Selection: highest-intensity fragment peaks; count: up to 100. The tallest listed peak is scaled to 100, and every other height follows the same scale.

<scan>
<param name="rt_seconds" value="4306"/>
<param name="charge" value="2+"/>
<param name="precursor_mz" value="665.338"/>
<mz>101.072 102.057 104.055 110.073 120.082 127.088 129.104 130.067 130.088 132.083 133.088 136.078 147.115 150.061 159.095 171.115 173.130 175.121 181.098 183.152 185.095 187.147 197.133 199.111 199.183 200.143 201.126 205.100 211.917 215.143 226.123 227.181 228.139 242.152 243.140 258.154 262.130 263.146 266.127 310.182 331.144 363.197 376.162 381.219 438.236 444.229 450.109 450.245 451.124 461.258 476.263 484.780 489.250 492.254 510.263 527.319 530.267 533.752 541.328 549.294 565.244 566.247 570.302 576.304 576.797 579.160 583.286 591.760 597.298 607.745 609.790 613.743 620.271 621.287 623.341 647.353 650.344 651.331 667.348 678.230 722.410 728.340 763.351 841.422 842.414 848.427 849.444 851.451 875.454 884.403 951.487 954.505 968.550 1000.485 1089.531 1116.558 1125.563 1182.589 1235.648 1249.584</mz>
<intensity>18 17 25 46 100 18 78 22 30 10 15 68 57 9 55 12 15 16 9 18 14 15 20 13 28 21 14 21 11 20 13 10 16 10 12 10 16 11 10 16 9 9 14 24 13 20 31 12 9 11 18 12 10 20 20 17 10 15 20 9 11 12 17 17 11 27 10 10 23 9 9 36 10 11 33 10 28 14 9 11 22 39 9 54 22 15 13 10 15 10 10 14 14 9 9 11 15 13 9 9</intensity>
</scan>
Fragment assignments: 147.115 = y1 +K | 363.197 = y3 +TD | 597.298 = y5 +FS | 728.340 = y6 +M | 841.422 = y7 +I | 954.505 = y8 +I | 1125.563 = y10 +GN | 1182.589 = y11 +G | 205.100 = b2 +FG | 376.162 = b4 +GN | 489.250 = b5 +I | 129.104 = y1-H2O | 130.088 = y1-NH3 | 583.286 = y11-NH3^2 | 461.258 = a5 | 104.055 = M immonium | 120.082 = F immonium
Peptide call: FGGNIIMFSTDK 0.98
Mods: none; Molecular formula: C60H92N14O18S; Calculated mass: 1328.6435 Da; Bond coverage: 8 of 11; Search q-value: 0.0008; Neutral mass: 1328.661 Da; Cleavage: one end was not made by the enzyme

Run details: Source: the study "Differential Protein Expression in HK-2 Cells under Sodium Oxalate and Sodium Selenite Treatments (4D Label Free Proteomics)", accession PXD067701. Sample from Homo sapiens. The sample: strain: HK-2; material: cells; treatment: sodium oxalate. Proteolytic enzyme: trypsin. Precursors were fragmented using HCD; instrument: Q Exactive.